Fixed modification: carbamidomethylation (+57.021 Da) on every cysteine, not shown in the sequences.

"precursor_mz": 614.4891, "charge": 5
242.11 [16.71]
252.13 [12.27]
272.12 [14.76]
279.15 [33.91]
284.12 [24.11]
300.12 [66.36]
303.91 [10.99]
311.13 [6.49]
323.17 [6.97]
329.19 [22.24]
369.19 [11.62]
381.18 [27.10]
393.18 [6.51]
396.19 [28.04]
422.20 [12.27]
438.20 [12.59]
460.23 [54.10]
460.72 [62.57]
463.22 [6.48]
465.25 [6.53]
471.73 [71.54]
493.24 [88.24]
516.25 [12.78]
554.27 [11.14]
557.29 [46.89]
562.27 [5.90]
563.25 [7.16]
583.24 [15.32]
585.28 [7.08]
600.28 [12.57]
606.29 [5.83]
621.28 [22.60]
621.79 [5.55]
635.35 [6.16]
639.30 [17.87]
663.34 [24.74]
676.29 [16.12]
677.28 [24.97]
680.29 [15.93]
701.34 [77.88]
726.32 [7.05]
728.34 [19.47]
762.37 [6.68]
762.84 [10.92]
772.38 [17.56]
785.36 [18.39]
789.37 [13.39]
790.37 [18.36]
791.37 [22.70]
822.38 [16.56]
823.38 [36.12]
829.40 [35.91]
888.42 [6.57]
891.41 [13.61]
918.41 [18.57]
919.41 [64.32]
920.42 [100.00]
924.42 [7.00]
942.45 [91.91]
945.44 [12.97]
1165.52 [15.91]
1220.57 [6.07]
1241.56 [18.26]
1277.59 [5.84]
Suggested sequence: GLP[+15.9949]GPPGAP[+15.9949]GPQGFQGPPGEP[+15.9949]GEP[+15.9949]GASGPMGPR (prob. 20%) / GLPGPP[+15.9949]GAP[+15.9949]GPQGFQGPPGEP[+15.9949]GEP[+15.9949]GASGPMGPR (prob. 10%) / something else (prob. 70%)
These differ only in where the modification sits.
Precursor neutral mass: 3067.409 Da
Marked peaks for the first candidate:
942.45 y10
493.24 int P[+15.9949]GPPGA
701.34 y7
471.73 y10++
300.12 int GEP[+15.9949]
557.29 y5
829.40 y9
279.15 y5++
396.19 int P[+15.9949]GPQ
381.18 int PPGE
663.34 b8
284.12 int PGE
621.28 y13++
329.19 y3
1241.56 y13
772.38 y8
242.11 int GAP[+15.9949]
583.24 int PGEP[+15.9949]GE
600.28 int P[+15.9949]GPQGF
252.13 int GPP
422.20 int P[+15.9949]GPPG
762.84 y16++
323.17 b4-H2O
635.35 a8

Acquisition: Sample origin: Homo sapiens. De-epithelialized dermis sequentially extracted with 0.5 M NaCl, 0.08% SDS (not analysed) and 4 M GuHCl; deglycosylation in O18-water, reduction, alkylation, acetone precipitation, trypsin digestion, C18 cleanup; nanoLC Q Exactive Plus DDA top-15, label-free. The digestion used trypsin.